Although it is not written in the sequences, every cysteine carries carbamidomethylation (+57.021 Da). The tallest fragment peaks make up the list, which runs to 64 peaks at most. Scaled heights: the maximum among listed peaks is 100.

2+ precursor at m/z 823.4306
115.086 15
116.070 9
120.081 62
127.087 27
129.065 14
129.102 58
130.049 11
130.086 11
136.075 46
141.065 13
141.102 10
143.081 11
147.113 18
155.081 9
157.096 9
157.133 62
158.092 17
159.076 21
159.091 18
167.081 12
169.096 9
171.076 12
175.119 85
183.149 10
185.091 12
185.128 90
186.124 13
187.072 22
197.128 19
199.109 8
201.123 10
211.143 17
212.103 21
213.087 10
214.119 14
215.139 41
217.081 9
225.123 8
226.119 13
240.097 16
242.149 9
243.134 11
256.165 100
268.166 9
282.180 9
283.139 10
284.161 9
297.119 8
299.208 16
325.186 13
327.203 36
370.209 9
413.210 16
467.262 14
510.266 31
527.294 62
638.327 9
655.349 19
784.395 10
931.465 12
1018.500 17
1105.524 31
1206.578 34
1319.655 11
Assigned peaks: 256.165 [b3], 185.128 [b2], 175.119 [y1], 120.081 [immonium F], 157.133 [a2], 527.294 [y5], 215.139 [int LT], 327.203 [b4], 1206.578 [y11], 510.266 [y5-NH3], 1105.524 [y10], 159.076 [int SA], 655.349 [y6], 197.128 [int LT-H2O], 1018.500 [y9], 158.092 [y1-NH3], 299.208 [a4], 413.210 [y4-NH3], 115.086 [int AA-CO], 226.119 [int QP], 141.065 [int SA-H2O], 931.465 [y8], 185.091 [int PS], 167.081 [int PS-H2O], 1319.655 [y12], 143.081 [int AA], 784.395 [y7], 157.096 [int PS-CO], 638.327 [y6-NH3]
Possible peptides:
1. AIAALTSSFEQPPSAR 99%
Mods: none
Calculated mass: 1644.8471 Da
Precursor error: -0.3 ppm
Bond coverage: 11 of 15
Residues the ladder does not order: A1-I2, P12-A15

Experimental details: Enzymatic digestion was performed using trypsin. Acquired with HCD fragmentation.